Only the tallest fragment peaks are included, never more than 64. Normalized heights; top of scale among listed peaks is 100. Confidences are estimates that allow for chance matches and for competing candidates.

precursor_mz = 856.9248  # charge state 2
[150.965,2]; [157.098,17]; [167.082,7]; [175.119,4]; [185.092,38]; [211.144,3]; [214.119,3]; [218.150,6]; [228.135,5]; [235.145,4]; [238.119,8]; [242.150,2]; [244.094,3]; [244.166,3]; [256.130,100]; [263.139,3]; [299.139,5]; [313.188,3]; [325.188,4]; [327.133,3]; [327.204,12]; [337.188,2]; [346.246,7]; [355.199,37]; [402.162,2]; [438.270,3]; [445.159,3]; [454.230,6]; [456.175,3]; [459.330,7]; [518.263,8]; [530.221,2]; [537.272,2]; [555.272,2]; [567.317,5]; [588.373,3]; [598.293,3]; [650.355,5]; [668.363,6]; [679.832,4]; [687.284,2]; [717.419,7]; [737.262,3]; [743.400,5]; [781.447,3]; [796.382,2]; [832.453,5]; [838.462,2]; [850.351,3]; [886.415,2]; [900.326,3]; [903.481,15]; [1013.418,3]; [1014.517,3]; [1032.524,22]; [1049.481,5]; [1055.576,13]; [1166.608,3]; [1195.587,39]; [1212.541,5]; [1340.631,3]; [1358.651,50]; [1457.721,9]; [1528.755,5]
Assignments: a2 at 157.098, b2-H2O at 167.082, b2 at 185.092, y2 at 218.150, a3 at 228.135, internal-VY-CO at 235.145, b3-H2O at 238.119, internal-AAV at 242.150, b3 at 256.130, internal-VY at 263.139, internal-YY-CO at 299.139, internal-YY at 327.133, a4 at 327.204, b4-H2O at 337.188, y3 at 346.246, b4 at 355.199, internal-EADE at 445.159, internal-YYE at 456.175, y4 at 459.330, b5 at 518.263, y5 at 588.373, y10^2+ at 598.293, y11^2+ at 679.832, y6 at 717.419, y8 at 903.481, y9-H2O at 1014.517, y9 at 1032.524, y10 at 1195.587, y11-H2O at 1340.631, y11 at 1358.651, y12 at 1457.721, y13 at 1528.755
Peptide: (ac)-AAAVYYEADEELKAK
Confidence: 85%
Competing matches: other, 15%
Mods: acetylation on the N-terminus; Chemical formula: C77H117N17O27; Monoisotopic mass: 1711.8305 Da; Precursor mass error: +2.7 ppm; Share of listed intensity explained: 79%; Bonds covered: 11 of 14; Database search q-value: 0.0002; Source protein: glutathione transferase (692631, Q7Z1E3)

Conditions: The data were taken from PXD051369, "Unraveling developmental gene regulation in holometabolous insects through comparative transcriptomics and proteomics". Material from Bombyx mori was analysed. Recorded for this sample: material: whole animal; time: pupa, day 3 post-pupation; stage: pupa. For digestion, trypsin was used. Acquisition: HCD on Orbitrap Exploris 480.